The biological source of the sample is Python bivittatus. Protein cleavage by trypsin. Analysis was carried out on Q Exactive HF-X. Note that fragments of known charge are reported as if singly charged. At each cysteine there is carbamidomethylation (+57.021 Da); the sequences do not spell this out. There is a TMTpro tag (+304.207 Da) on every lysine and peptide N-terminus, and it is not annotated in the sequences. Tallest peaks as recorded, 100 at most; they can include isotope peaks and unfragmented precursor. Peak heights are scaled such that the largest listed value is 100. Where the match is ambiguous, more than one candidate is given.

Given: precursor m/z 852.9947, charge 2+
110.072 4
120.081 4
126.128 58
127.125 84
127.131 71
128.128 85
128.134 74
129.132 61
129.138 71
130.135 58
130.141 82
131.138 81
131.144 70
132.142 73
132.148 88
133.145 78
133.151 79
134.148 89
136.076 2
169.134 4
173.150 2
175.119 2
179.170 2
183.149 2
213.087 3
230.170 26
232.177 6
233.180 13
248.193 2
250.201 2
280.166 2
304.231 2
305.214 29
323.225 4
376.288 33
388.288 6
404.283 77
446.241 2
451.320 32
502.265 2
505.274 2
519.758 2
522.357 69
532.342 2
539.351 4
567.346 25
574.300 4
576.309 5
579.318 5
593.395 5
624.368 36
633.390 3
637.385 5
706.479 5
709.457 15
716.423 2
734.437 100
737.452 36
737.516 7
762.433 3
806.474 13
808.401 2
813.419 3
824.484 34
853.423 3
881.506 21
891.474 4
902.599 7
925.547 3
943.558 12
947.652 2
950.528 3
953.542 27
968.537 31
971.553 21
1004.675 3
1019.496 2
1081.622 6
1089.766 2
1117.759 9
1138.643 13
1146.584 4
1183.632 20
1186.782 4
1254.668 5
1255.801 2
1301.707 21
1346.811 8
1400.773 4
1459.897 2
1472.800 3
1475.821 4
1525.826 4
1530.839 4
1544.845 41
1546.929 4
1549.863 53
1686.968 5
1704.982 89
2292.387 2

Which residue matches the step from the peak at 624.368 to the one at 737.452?
The two peaks differ by 113.084; this matches leucine or isoleucine (L/I), residue mass 113.084.

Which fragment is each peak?
immonium F 120.081
reporter ion 126.128
reporter ion 127.125
reporter ion 127.131
reporter ion 128.128
reporter ion 128.134
reporter ion 129.132
reporter ion 129.138
reporter ion 130.135
reporter ion 130.141
reporter ion 131.138
reporter ion 131.144
reporter ion 132.142
reporter ion 132.148
reporter ion 133.145
reporter ion 133.151
reporter ion 134.148
immonium Y 136.076
internal-PD 213.087
cleaved tag 305.214
a1 376.288
b1 404.283
y1 451.320
y2 522.357
a2 539.351
b2 567.346
b3 624.368
y3 637.385
a4 709.457
y4-H2O 716.423
y4 734.437
b4 737.452
b5-H2O 806.474
b5 824.484
y5 881.506
a6 943.558
y6-H2O 950.528
b6-H2O 953.542
y6 968.537
b6 971.553
y7 1081.622
y8 1138.643
b8 1183.632
b9 1254.668
y9 1301.707
p 1704.982

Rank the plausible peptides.
VYGISFPDAK
Confidence: 99%
Not ruled out: none